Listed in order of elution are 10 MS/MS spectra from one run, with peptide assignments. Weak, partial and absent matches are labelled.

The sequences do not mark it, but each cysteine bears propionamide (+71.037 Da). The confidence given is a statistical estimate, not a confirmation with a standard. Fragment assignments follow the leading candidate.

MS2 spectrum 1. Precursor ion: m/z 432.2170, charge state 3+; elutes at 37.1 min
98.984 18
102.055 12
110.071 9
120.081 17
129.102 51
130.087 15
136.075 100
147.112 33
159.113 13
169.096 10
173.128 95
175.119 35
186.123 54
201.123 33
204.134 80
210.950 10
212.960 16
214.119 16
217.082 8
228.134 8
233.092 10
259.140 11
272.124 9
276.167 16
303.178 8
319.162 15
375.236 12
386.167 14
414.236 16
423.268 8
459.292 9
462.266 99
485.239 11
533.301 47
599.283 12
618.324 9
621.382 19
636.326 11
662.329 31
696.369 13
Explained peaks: 136.075 is imm Y; 173.128 is int(VT-CO); 175.119 is y1; 186.123 is a2; 201.123 is int(VT); 214.119 is b2; 259.140 is y2-NH3; 272.124 is int(VN[Deamidated]G); 276.167 is y2; 375.236 is y3; 386.167 is b4; 462.266 is y4; 485.239 is b5; 533.301 is y5; 599.283 is b6; 696.369 is y6
Ranking:
1) NVN[Deamidated]GVNYASVTR (95%)
Modifications: deamidation on N3
Monoisotopic mass: 1293.6313 Da
Mass error: -1.7 ppm
Bonds covered: 9 of 11
Protein's organism: Bos taurus
Stretches of unproven order: N1-V2, N3-G4

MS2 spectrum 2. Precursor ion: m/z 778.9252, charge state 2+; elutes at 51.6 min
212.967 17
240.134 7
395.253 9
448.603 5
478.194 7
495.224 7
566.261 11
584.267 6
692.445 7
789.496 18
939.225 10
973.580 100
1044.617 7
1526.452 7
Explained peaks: 240.134 is int(PAA); 495.224 is b6-H2O; 566.261 is b7-H2O; 584.267 is b7; 692.445 is y6; 789.496 is y7; 973.580 is y9; 1044.617 is y10
Ranking:
1) ASEGPAAPSPPPPLLR (90%)
Modifications: none
Monoisotopic mass: 1555.8358 Da
Mass error: +0.0 ppm
Bonds covered: 4 of 15
Protein's organism: Bos taurus
Stretches of unproven order: A1-A6, P8-S9, P11-R16

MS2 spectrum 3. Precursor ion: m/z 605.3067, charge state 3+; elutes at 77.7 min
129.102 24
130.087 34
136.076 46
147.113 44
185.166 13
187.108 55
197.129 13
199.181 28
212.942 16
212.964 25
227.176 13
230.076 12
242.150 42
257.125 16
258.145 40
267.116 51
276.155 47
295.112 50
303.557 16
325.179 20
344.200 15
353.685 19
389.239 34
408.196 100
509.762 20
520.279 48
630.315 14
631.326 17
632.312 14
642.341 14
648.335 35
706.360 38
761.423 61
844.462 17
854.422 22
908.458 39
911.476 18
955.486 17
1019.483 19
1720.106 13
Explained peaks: 129.102 is y1-H2O; 130.087 is y1-NH3; 147.113 is y1; 258.145 is y2-H2O; 276.155 is y2; 389.239 is y3; 509.762 is y8-H2O²⁺; 520.279 is y4; 648.335 is y5; 761.423 is y6; 844.462 is y7-CH4SO; 908.458 is y7; 1019.483 is y8-NH3
Ranking:
1) MLHLQ[Deamidated]GPQM[Oxidation]LQMLEK (45%)
2) MLHLQGPQM[Oxidation]LQMLEK as its M+1 isotope (25%)
3) MLHLQGPQ[Deamidated]M[Oxidation]LQMLEK (15%)
The extra dalton could be deamidation or an isotope peak.

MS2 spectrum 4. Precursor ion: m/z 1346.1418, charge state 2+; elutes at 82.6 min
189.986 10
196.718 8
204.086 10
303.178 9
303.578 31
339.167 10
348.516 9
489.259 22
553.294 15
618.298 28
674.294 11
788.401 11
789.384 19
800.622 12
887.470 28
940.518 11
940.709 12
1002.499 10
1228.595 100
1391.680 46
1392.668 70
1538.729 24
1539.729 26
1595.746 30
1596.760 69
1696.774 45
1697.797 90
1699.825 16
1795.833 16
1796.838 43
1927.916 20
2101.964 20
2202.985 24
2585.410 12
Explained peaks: 303.178 is y2; 489.259 is y3; 618.298 is y4; 788.401 is y6; 789.384 is y13-H2O²⁺; 887.470 is y7; 1002.499 is y8; 1228.595 is y10; 1391.680 is y11; 1538.729 is y12; 1539.729 is y12 isotope; 1595.746 is y13; 1596.760 is y13 isotope; 1696.774 is y14; 1795.833 is y15; 1796.838 is y15 isotope
Ranking:
1) STLSVTCMVTGFYPEDVAVEWQR as its M+2 isotope (99%)
Modifications: only the fixed ones
Monoisotopic mass: 2688.2564 Da
Bonds covered: 12 of 22
Stretches of unproven order: S1-M8, P14-E15, A18-V19, Q22-R23

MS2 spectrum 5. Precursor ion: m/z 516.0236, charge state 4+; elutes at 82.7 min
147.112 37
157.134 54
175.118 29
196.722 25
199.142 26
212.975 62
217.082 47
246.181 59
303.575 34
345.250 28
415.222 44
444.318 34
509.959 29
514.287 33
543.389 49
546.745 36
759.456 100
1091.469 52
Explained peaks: 147.112 is y1; 157.134 is a2; 199.142 is int(VV); 217.082 is int(SE); 246.181 is y2; 345.250 is y3; 444.318 is y4; 543.389 is y5; 759.456 is y7; 1091.469 is b10
Ranking:
1) ALEDHFSSFGPISEVVVVK as its M+1 isotope (90%)
Modifications: none
Monoisotopic mass: 2059.0626 Da
Bonds covered: 7 of 18
Protein's organism: Bos taurus
Stretches of unproven order: A1-G10, P11-I12, S13-E14

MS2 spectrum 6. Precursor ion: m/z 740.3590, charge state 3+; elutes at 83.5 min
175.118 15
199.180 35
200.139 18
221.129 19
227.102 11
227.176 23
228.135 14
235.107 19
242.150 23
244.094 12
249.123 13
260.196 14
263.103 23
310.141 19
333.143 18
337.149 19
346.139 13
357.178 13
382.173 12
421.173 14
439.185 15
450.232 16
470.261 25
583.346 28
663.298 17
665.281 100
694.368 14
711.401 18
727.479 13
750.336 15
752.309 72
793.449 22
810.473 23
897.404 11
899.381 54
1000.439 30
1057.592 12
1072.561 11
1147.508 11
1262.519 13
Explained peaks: 199.180 is a2; 200.139 is int(NI-CO); 221.129 is int(FT-CO); 227.102 is int(PE); 227.176 is b2; 228.135 is int(NI); 235.107 is int(FS); 242.150 is int(IQ); 244.094 is int(EN); 249.123 is int(FT); 263.103 is int(FD); 310.141 is y2; 333.143 is y5²⁺; 357.178 is int(LEN); 421.173 is y3-H2O; 439.185 is y3; 470.261 is b4; 583.346 is b5; 665.281 is y5; 694.368 is b6-NH3; 711.401 is b6; 752.309 is y6; 793.449 is b7-NH3; 810.473 is b7; 899.381 is y7; 1000.439 is y8; 1072.561 is b9; 1147.508 is y9; 1262.519 is y10
Ranking:
1) ILENIQVFDFTFSPEEM[Dioxidation]K (90%)
Modifications: dioxidation on M17
Monoisotopic mass: 2218.0504 Da
Mass error: +2.2 ppm
Bonds covered: 13 of 17
Protein's organism: Bos taurus
Stretches of unproven order: E3-N4, P14-E15, M17-K18

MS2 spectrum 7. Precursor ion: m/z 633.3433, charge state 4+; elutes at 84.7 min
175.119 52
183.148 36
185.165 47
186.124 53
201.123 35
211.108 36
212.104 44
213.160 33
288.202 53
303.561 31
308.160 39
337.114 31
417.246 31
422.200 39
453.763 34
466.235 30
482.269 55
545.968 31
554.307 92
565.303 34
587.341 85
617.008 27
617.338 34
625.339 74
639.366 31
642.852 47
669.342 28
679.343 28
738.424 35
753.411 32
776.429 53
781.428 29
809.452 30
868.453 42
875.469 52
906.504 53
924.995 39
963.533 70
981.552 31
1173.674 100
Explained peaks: 175.119 is y1; 185.165 is int(LV-CO); 186.124 is int(GK); 211.108 is b2; 212.104 is int(PN); 213.160 is int(LV); 288.202 is y2; 308.160 is b3; 417.246 is y3; 422.200 is b4; 453.763 is y8²⁺; 482.269 is y9²⁺; 554.307 is y4; 587.341 is y11²⁺; 617.008 is y17³⁺; 617.338 is y17³⁺ isotope; 625.339 is y5; 642.852 is y12-H2O²⁺; 679.343 is b12²⁺; 738.424 is y6; 781.428 is b7; 809.452 is y7; 875.469 is y16²⁺; 906.504 is y8; 924.995 is y17²⁺; 963.533 is y9; 981.552 is y18²⁺; 1173.674 is y11
Ranking:
1) LN[Ammonia-loss]PNFLVDFGKEPLGPALAHELR (60%)
2) LNPN[Ammonia-loss]FLVDFGKEPLGPALAHELR (10%)
3) anything else (30%)
Positional isomers that this scan does not fully resolve.

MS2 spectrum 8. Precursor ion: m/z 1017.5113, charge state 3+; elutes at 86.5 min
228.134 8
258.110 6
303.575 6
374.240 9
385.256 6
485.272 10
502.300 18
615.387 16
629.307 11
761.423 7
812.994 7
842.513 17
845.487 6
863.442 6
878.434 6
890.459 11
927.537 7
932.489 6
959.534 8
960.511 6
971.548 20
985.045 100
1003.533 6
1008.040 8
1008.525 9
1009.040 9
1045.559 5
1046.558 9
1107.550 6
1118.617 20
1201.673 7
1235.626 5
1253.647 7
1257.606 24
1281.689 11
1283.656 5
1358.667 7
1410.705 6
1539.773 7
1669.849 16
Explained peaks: 228.134 is b2; 374.240 is y3; 485.272 is b4; 502.300 is y4; 615.387 is y5; 761.423 is b6; 842.513 is y7; 890.459 is b7; 971.548 is y8; 1003.533 is b8; 1118.617 is y9; 1235.626 is b10-H2O; 1253.647 is b10; 1281.689 is y10; 1410.705 is y11; 1539.773 is y12
Ranking:
1) LNKEYLELSYQEEEYFENIIQNLK as its M+1 isotope (98%)
Modifications: none
Monoisotopic mass: 3048.4968 Da
Bonds covered: 15 of 23
Protein's organism: Bos taurus
Stretches of unproven order: L1-N2, K3-E4, Y5-L6, S9-Y10, Q11-E12, N18-I19, N22-K24

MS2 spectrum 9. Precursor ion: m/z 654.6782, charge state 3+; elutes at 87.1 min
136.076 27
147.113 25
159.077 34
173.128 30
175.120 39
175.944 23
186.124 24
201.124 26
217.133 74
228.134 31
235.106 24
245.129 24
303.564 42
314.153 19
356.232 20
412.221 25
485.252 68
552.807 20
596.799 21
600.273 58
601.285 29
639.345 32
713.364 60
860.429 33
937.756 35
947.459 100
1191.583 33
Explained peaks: 136.076 is imm Y; 159.077 is b2; 173.128 is int(IS-CO); 175.120 is y1; 201.124 is int(IS); 217.133 is int(PF-CO); 228.134 is int(LN); 235.106 is int(FS); 245.129 is int(PF); 485.252 is y3; 600.273 is y4; 639.345 is b7-H2O; 713.364 is y5; 860.429 is y6; 947.459 is y7; 1191.583 is y9
Ranking:
1) TGALNISLPFSFIDFYR as its M+1 isotope (99%)
Modifications: none
Monoisotopic mass: 1960.0094 Da
Bonds covered: 8 of 16
Protein's organism: Bos taurus
Stretches of unproven order: T1-G2, A3-L8, P9-F10, F15-Y16

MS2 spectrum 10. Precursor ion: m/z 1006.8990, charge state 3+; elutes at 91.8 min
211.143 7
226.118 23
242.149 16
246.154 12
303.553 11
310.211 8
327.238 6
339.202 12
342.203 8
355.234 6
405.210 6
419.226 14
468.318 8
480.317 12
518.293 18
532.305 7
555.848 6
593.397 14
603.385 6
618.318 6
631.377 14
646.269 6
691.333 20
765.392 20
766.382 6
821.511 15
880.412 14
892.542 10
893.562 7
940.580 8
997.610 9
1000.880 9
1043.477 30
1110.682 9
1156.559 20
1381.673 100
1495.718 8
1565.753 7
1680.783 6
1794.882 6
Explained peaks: 211.143 is int(LP); 226.118 is int(PQ); 242.149 is b3; 246.154 is y2; 310.211 is int(PLV); 327.238 is a4; 339.202 is int(LPQ); 342.203 is int(ILD); 355.234 is b4; 405.210 is int(QLY); 419.226 is int(AALY); 480.317 is int(PLVGI); 518.293 is b5; 593.397 is int(PLVGII); 603.385 is a6; 618.318 is y6; 631.377 is b6; 691.333 is y12²⁺; 765.392 is y7; 880.412 is y8; 940.580 is b9; 997.610 is b10; 1043.477 is y9; 1110.682 is b11; 1156.559 is y10; 1381.673 is y12
Ranking:
1) VAALYLPLVGIILDALPQLYDFTAAEAR as its M+2 isotope (99%)
Modifications: none
Monoisotopic mass: 3015.6685 Da
Bonds covered: 14 of 27
Protein's organism: Bos taurus
Stretches of unproven order: V1-A3, P7-V9, I12-L16, P17-Q18, T23-E26, A27-R28

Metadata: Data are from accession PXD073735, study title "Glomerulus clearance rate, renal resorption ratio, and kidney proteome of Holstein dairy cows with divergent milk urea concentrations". This sample is of Bos taurus origin. Conditions of this sample: strain: German Holstein; material: kidney cortex and medulla; medium: total mixed ration, 15% crude protein. The proteins underwent trypsin digestion. Spectra from Q Exactive HF.